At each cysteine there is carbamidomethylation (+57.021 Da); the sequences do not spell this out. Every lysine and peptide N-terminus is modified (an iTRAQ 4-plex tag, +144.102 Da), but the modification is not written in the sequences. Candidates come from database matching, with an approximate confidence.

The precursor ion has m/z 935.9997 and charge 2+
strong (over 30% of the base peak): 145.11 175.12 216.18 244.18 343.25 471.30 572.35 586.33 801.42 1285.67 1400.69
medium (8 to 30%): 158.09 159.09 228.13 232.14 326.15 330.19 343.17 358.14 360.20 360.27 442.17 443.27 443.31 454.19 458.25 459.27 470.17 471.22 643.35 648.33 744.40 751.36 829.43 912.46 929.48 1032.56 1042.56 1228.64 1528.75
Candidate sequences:
1. VVQN[+0.9840]GWIQGGDIVQGR - 99%
Formula: C79[13C]3H131N24[15N]O25; Bond coverage: 14 of 15; Taxon: Mus musculus; Measured neutral mass: 1869.985 Da; Order taken from the database: G10-D11
Ions assigned:
1285.67	y12+
572.35	y5+
244.18	b1+
145.11	intact tag
216.18	a1+
343.25	b2+
801.42	y8+
471.30	b3+
586.33	b4+
175.12	y1+
1400.69	y13+
929.48	y9+
1042.56	y10+
459.27	y4+
912.46	y9-NH3+
643.35	b5+
360.20	y3+
232.14	y2+
159.09	Imm-W
1228.64	y11+
358.14	int(QGGD)
158.09	y1-NH3+
829.43	b6+
443.31	a3+
343.17	y3-NH3+
228.13	int(VQ)
1528.75	y14+
744.40	y7+

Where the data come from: Derived from Mus musculus. The peptides result from digestion with trypsin. Mass spectrometer: Q Exactive.